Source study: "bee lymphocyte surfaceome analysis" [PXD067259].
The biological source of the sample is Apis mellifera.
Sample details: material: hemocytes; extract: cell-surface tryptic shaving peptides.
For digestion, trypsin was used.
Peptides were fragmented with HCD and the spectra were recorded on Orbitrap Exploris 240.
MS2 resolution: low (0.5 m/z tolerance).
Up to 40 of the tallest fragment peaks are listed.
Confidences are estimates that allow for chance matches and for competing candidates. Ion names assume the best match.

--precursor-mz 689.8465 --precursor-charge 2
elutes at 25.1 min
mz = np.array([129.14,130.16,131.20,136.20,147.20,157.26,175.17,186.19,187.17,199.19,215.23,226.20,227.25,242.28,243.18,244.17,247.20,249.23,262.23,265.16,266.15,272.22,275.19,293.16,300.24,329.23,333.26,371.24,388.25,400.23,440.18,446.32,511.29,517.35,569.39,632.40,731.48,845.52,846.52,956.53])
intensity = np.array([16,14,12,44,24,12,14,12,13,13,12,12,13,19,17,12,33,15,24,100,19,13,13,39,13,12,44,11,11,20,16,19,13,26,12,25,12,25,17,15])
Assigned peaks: 147.20 = y1; 262.23 = y2; 333.26 = y3; 446.32 = y4; 517.35 = y5; 632.40 = y6; 731.48 = y7; 845.52 = y8; 293.16 = b2; 129.14 = y1-H2O; 956.53 = y9-NH3; 275.19 = b2-H2O; 388.25 = b3-H2O; 265.16 = a2; 136.20 = Imm-Y; 846.52 = y8 isotope
Possible sequences:
#1 EYLQNVDAIADK, near certain, 99%
PTMs: none
Theoretical neutral mass: 1377.6776 Da
Error: +0.6 ppm
Explained intensity: 56%
Cleavages seen: 9 of 11
Protein match: Enhancer of mRNA-decapping protein 4 (413099, A0A7M7TFF5)
Protein positions: 846-857
Taxon: Apis mellifera
Precursor neutral mass: 1377.678 Da
Residues the ladder does not order: E1-Y2, L3-Q4